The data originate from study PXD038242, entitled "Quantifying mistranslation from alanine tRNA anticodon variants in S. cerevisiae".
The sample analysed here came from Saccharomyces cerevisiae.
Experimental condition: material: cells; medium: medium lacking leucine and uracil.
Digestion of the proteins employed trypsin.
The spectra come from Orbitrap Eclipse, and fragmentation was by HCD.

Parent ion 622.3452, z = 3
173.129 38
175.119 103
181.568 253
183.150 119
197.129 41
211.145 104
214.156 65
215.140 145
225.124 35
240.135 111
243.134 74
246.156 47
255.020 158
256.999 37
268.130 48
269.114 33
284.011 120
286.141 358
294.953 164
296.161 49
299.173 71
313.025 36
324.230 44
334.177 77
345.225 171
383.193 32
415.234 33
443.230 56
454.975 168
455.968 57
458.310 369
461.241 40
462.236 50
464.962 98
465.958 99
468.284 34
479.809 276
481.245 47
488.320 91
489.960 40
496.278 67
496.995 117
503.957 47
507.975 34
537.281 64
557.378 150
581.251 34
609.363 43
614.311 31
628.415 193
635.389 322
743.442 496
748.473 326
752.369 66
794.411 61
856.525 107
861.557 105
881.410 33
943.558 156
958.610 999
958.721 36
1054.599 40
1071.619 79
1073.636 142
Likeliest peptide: ELAFYK[Acetyl]QSLDAVLVAR
Confidence: very strong
Modified residues: acetylation on K6
Elemental formula: C86H137N21O25
Calculated mass: 1864.0094 Da
Precursor error: +2.3 ppm
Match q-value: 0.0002
Organism: Saccharomyces cerevisiae
Order not fixed by the main ion series: E1-L2, A3-F4, Y5-K6
Matched peaks: 175.119: y1, 215.140: a2, 225.124: b2-H2O, 243.134: b2, 246.156: y2, 286.141: internal DAV, 296.161: b3-H2O, 345.225: y3, 443.230: b4-H2O, 458.310: y4, 461.241: b4, 462.236: internal YK[Acetyl]Q, 481.245: internal FYK[Acetyl], 557.378: y5, 628.415: y6, 743.442: y7, 794.411: b6, 856.525: y8, 943.558: y9, 1054.599: y10-NH3, 1071.619: y10